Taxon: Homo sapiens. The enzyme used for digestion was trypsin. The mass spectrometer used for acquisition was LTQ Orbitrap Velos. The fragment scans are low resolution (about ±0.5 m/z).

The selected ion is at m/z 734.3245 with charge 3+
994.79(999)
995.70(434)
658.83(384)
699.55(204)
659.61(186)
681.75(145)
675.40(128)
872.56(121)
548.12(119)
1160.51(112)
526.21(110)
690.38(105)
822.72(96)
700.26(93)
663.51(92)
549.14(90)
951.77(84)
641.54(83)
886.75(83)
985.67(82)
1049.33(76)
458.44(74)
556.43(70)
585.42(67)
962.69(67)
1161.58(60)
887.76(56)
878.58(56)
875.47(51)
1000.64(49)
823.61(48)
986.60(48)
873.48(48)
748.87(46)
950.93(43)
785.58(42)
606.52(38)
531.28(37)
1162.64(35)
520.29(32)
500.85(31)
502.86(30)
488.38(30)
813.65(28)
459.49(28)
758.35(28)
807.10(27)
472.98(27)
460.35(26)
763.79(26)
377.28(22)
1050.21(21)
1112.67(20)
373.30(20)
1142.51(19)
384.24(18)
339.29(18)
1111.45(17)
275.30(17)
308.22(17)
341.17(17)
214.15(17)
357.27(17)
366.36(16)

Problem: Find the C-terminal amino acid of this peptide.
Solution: R, that is, arginine.

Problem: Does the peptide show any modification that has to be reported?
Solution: Yes. Modification list: oxidation on M6 and carbamidomethylation on C15.

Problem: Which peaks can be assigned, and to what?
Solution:
ion	m/z
y_4	458.44
y_4 isotope	459.49
y_11 2+	641.54
y_17 3+	663.51
y_6	675.40
b_12-H2O 2+ or b_12-NH3 2+	681.75
b_12 2+	690.38
y_13 2+	748.87
y_14 2+ or y_7	822.72
b_15 2+	872.56
y_15 2+	886.75
y_16 2+	950.93
y_17-H2O 2+	985.67
y_17 2+	994.79
b_9	1049.33
b_9 isotope	1050.21

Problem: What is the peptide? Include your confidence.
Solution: NVSEQM(+15.99)TNEDKSFGC(+57.02)PSVR
Reliability: high, 99%

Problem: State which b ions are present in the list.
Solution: b9, b12 and b15.